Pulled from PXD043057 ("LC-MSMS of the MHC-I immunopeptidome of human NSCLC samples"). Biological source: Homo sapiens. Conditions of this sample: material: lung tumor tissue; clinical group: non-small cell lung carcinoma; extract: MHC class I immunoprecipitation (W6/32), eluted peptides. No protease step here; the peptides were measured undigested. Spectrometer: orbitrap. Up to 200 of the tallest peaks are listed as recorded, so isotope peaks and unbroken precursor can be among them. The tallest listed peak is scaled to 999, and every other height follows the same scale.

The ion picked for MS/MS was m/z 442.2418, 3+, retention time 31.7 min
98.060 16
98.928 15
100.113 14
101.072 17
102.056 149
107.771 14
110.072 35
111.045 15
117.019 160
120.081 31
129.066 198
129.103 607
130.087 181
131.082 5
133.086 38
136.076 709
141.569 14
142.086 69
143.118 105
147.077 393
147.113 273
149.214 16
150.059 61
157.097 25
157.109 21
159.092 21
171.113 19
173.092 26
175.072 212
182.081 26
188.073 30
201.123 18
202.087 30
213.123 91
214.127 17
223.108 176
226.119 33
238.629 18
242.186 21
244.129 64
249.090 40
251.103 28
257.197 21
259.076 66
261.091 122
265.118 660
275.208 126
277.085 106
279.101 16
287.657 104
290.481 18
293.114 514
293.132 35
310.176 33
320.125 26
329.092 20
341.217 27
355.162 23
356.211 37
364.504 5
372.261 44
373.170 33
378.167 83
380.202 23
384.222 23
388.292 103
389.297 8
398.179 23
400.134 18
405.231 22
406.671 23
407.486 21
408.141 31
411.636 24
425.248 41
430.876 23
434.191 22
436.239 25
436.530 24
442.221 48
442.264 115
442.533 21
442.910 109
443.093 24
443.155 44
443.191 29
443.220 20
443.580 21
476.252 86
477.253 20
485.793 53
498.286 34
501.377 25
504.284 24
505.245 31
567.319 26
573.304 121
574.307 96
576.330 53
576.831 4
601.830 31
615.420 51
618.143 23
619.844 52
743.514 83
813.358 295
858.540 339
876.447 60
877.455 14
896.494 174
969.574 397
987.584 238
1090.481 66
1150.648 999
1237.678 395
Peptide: SSYEDKNLLKK
ID confidence: 99%
Modifications: none
Calculated mass: 1323.7034 Da
Matched intensity: 65%
Backbone bonds with an ion: 10 of 10
Source protein: Atos homolog protein A (ATOSA, Q32MH5)
Protein's organism: Homo sapiens
Order not fixed by the main ion series: none
Interpreted peaks:
147.113: y1
275.208: y2
388.292: y3
501.377: y4
615.420: y5
743.514: y6
372.261: y6^2
858.540: y7
987.584: y8
1150.648: y9
384.222: y9^3
1237.678: y10
175.072: b2
129.103: y1-H2O
130.087: y1-NH3
257.197: y2-H2O
969.574: y8-H2O
567.319: y9-NH3^2
320.125: b3-H2O
147.077: a2
436.239: parent-H2O^3
223.108: int(SY-CO)
242.186: int(LK)
244.129: int(DK)
251.103: int(SY)
265.118: int(YE-CO)
293.114: int(YE)
341.217: int(NLL)
355.162: int(EDK-H2O)
373.170: int(EDK)
408.141: int(YED)
102.056: imm E
136.076: imm Y
389.297: y3 13C